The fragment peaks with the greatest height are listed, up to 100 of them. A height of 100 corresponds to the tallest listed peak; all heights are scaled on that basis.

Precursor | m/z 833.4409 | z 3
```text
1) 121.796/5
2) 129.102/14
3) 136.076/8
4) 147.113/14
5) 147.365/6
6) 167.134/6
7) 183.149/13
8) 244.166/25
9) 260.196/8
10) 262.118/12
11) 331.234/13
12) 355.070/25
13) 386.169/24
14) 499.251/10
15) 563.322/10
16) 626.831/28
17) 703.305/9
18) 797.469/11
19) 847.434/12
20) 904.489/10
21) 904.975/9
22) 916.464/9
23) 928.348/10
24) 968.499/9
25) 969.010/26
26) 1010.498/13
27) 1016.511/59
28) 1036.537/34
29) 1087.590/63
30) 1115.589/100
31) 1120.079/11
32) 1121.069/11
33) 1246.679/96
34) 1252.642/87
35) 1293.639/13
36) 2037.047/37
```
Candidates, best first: {"IFREELNNVHPISSGLETMALK": "high"}
PTMs: none; Elemental formula: C110H180N30O34S; Explained intensity: 72%; Cleavages seen: 10 of 21; Order not shown by the fragments: I1-N8, P11-I12, S13-G15, L16-E17
Ion assignments:
mz,ion
129.102,y(1)-H2O
147.113,y(1)
260.196,y(2)
331.234,y(3)
563.322,y(5)
626.831,b(10)++
847.434,b(15)++
968.499,b(17)++
1010.498,b(18)-NH3++
1016.511,b(8)
1036.537,y(10)
1087.590,a(9)
1115.589,b(9)
1120.079,b(20)++
1246.679,y(12)
1252.642,b(10)
2037.047,b(18)

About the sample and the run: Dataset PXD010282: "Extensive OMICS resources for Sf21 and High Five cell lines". The study covers Spodoptera frugiperda and Trichoplusia ni. Experimental condition: strain: High Five; material: cells; extract: tryptic peptides, high pH reversed-phase prefractionated; method: MaxQuant Andromeda peak list, HCD FTMS. The peptides come from proteins digested with trypsin. Processing: isotope clusters collapsed and converted to charge 1; other peaks left as measured.